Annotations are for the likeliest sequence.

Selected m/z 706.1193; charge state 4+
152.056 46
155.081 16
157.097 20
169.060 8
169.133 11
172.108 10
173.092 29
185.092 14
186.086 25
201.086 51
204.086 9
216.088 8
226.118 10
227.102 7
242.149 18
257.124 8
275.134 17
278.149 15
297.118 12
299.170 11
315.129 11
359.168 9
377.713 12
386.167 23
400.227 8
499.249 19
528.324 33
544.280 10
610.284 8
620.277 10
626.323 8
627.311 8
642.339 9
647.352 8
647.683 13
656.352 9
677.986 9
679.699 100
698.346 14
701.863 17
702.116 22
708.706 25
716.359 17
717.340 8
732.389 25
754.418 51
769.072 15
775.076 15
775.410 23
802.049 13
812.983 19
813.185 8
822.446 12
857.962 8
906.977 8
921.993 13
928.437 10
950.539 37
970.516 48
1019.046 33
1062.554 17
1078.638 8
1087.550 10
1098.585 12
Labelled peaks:
* 528.324 = y4
* 754.418 = y6
* 377.713 = y6 2+
* 950.539 = y8
* 1078.638 = y9
* 822.446 = y14 2+
* 857.962 = y15 2+
* 921.993 = y17 2+
* 970.516 = y18 2+
* 647.352 = y18 3+
* 1019.046 = y19 2+
* 679.699 = y19 3+
* 1062.554 = y20 2+
* 708.706 = y20 3+
* 732.389 = y21 3+
* 775.076 = y22 3+
* 201.086 = b2
* 386.167 = b4
* 499.249 = b5
* 627.311 = b6
* 698.346 = b7
* 610.284 = b6-NH3
* 173.092 = a2
* 701.863 = precursor-NH3 4+
* 155.081 = int PG
* 157.097 = int SP-CO
* 185.092 = int SP
* 186.086 = int GQ
* 226.118 = int PQ
* 227.102 = int PE
* 242.149 = int QL
* 297.118 = int EGQ-H2O
* 299.170 = int GQL
* 315.129 = int EGQ
* 647.683 = y18 3+ isotope
* 702.116 = precursor-NH3 4+ isotope
* 775.410 = y22 3+ isotope
Peptide matches:
1. AEGQLQASPPGAAEGHLEKPVPEPQRK [0.99]
Modifications: none
Elemental formula: C122H197N37O40
Monoisotopic mass: 2820.4519 Da
Precursor error: -1.3 ppm
Intensity explained: 72%
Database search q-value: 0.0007
Observed mass: 2820.448 Da

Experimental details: For digestion, trypsin was used. Fragmentation used: HCD.